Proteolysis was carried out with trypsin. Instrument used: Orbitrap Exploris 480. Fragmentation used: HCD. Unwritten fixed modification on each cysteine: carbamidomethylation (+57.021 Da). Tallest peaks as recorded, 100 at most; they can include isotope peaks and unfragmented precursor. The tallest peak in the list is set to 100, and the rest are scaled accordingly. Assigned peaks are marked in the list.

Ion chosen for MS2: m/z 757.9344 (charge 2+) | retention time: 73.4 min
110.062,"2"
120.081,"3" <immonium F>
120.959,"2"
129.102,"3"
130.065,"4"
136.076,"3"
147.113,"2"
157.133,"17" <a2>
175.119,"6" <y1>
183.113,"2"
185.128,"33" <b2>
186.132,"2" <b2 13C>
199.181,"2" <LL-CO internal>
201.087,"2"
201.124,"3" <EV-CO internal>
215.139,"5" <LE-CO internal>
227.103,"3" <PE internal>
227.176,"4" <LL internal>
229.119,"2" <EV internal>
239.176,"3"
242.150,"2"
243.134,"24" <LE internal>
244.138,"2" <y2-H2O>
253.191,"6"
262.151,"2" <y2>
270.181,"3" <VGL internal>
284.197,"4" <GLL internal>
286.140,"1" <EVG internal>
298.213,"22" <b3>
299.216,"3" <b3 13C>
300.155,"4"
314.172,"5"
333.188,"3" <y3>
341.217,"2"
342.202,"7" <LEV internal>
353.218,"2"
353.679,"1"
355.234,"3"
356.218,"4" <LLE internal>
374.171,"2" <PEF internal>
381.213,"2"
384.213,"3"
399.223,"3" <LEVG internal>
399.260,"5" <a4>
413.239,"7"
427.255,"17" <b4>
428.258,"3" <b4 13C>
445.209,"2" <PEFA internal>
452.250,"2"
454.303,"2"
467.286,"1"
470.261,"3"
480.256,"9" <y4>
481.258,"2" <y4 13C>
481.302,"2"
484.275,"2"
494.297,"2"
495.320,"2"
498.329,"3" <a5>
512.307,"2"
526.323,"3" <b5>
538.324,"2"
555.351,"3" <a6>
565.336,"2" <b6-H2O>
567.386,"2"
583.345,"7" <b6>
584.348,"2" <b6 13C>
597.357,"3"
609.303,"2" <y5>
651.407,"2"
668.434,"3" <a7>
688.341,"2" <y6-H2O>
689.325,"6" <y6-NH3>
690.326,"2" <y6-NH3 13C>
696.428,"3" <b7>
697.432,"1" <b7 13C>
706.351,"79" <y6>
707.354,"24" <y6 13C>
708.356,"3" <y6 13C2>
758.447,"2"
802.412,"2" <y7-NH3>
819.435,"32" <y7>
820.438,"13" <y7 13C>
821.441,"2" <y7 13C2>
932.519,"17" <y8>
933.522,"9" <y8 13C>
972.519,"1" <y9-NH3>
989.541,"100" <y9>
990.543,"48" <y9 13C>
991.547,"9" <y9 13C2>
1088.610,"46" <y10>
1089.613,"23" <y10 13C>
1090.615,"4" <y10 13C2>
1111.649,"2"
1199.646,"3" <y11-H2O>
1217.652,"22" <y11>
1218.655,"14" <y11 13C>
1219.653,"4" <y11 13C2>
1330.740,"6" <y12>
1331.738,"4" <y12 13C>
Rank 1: ALLEVGLLPEFASR
Conf.: high, 99%
Modified residues: none; Molecular formula: C70H115N17O20; Monoisotopic mass: 1513.8504 Da; Precursor error: +2.5 ppm; Cleavages seen: 12 of 13; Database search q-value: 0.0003; Measured neutral mass: 1513.854 Da